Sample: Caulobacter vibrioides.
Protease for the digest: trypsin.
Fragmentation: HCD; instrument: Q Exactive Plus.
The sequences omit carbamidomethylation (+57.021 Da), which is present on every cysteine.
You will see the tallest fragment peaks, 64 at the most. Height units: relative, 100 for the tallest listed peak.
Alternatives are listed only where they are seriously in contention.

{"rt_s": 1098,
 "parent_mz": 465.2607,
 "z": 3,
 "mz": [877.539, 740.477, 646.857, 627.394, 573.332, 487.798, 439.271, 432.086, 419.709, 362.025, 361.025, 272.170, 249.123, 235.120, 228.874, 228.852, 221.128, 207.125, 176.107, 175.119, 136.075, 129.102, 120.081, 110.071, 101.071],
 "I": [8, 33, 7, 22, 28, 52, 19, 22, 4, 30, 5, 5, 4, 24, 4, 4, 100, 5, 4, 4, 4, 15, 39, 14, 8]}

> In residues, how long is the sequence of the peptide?
Length: 12 residues.

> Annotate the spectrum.
y1+ +R at 175.119 | y2+ +P at 272.170 | y5+ +QVK at 627.394 | y6+ +I at 740.477 | y7+ +H at 877.539 | y7++ at 439.271 | y8++ +P at 487.798 | y10++ +GN at 573.332 | y11++ +F at 646.857 | b2+ +TF at 249.123 | a2+ at 221.128 | internal-PH-CO at 207.125 | internal-PH at 235.120 | imm. Q at 101.071 | imm. H at 110.071 | imm. F at 120.081

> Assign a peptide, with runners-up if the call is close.
TFGNPHIQVKPR - almost certain

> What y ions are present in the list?
y1, y2, y5, y6, y7, y8, y10 and y11.